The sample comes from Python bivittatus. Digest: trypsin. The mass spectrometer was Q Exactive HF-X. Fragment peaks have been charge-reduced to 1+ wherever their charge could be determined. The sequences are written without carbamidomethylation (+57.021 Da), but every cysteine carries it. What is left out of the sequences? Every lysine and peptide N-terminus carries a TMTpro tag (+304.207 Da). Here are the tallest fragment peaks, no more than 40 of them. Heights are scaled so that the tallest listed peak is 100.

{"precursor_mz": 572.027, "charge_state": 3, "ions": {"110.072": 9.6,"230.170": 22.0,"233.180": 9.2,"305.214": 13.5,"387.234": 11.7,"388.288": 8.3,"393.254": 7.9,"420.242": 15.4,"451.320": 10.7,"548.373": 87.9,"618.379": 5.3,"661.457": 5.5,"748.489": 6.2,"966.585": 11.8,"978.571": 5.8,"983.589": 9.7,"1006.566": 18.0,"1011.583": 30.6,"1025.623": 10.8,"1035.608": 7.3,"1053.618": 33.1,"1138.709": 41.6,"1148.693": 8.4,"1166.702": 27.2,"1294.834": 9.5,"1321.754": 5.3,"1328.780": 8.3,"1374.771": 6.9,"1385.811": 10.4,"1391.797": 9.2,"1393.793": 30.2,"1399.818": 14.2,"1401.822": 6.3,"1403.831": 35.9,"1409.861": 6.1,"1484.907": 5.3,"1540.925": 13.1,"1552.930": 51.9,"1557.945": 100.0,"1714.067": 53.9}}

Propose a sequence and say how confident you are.
DKNSLPK
Confidence: secure, 99%

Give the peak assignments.
  548.37 y2
  1714.07 p
  1138.71 a5
  1053.62 b4
  1166.70 b5
  420.24 b1
  305.21 intact tag
  966.59 b3
  1025.62 a4
  451.32 y1
  1294.83 y6
  1148.69 b5-18
  1035.61 b4-18
  748.49 y4
  661.46 y3

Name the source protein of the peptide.
Saccharopine dehydrogenase-like oxidoreductase (SCCPDH, A0A9F2WF51), residues 387 to 393.

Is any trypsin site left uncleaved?
The number of missed sites is 1: after K2.

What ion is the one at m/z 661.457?
The peak at m/z 661.457 is assigned to y3, which represents the last 3 residues (LPK), charge 1+.